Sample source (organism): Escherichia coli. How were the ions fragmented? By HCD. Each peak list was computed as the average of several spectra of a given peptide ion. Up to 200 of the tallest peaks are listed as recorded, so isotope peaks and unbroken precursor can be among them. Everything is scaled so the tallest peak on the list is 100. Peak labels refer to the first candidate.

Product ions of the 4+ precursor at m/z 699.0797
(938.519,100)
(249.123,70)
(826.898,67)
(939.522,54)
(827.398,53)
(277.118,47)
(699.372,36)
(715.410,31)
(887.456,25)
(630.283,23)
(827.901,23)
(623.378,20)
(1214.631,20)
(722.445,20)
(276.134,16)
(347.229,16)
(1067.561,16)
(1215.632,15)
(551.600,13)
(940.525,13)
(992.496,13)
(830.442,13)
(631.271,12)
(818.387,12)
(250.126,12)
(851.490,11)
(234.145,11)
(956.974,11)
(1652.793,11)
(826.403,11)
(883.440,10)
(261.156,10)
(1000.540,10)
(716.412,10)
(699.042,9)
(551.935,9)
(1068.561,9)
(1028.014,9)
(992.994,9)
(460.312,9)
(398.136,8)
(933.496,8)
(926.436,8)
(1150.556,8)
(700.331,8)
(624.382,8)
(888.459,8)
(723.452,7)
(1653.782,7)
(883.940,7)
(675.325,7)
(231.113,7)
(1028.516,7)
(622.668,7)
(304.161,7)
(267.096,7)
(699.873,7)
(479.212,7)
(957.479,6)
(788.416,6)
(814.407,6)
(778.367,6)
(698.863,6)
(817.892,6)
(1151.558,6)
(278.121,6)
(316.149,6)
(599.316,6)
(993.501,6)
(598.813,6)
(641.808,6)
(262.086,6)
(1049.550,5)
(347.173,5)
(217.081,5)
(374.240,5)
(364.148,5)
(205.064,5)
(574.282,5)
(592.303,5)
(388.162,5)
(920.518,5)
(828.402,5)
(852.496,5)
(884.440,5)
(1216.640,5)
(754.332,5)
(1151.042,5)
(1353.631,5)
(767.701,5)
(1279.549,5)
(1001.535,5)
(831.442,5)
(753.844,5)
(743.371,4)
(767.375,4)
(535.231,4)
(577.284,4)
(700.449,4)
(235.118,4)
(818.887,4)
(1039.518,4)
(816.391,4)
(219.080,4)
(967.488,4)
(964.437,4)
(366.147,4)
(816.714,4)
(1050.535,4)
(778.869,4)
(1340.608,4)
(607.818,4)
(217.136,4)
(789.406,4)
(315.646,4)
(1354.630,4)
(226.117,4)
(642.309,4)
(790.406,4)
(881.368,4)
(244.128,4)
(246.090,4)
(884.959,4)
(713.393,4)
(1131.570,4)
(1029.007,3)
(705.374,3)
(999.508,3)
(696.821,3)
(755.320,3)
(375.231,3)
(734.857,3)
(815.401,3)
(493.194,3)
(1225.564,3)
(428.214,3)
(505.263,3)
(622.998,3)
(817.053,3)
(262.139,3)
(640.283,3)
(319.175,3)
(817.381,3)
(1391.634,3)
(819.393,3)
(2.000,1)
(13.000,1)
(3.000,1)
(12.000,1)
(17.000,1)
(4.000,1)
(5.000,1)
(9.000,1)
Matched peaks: 261.16: y2 +NK; 374.24: y3 +L; 715.41: y6 +NQV; 830.44: y7 +N(deam); 967.49: y8 +H; 1225.56: y10 +EE; 1340.61: y11 +D; 734.86: y12²⁺ +K; 778.37: y13²⁺ +S; 1652.79: y14 +P; 826.90: y14²⁺; 551.60: y14³⁺; 883.44: y15²⁺ +I; 956.97: y16²⁺ +F; 992.50: y17²⁺ +A; 1028.01: y18²⁺ +A; 816.39: y22³⁺; 276.13: b3 +GAF; 347.17: b4 +A; 535.23: b6 +MG; 881.37: b10; 244.13: y2-NH3; 817.89: y14-H2O²⁺; 818.39: y14-NH3²⁺; 964.44: b11-CH4SO; 319.18: a4; 246.09: MGG internal; 262.09: GGM(ox) internal; 428.21: PSKD internal; 551.94: y14³⁺ iso1; 716.41: y6 iso1; 778.87: y13²⁺ iso1; 816.71: y22³⁺ iso1; 817.05: y22³⁺ iso2; 817.38: y22³⁺ iso3; 818.89: y14-NH3²⁺ iso1; 819.39: y14-NH3²⁺ iso2; 827.40: y14²⁺ iso1; 827.90: y14²⁺ iso2; 828.40: y14²⁺ iso3; 831.44: y7 iso1; 883.94: y15²⁺ iso1; 884.44: y15²⁺ iso2; 957.48: y16²⁺ iso1; 992.99: y17²⁺ iso1; 993.50: y17²⁺ iso2; 1028.52: y18²⁺ iso1; 1029.01: y18²⁺ iso2; 1653.78: y14 iso1
Call: GAFAMGGM(ox)AAFIPSKDEEHN(deam)NQVLNK
Confidence in the match: possible, 55%
Alternative assignments: GAFAM(ox)GGMAAFIPSKDEEHN(deam)NQVLNK (possible, 45%)
The doubt is over which residue is modified.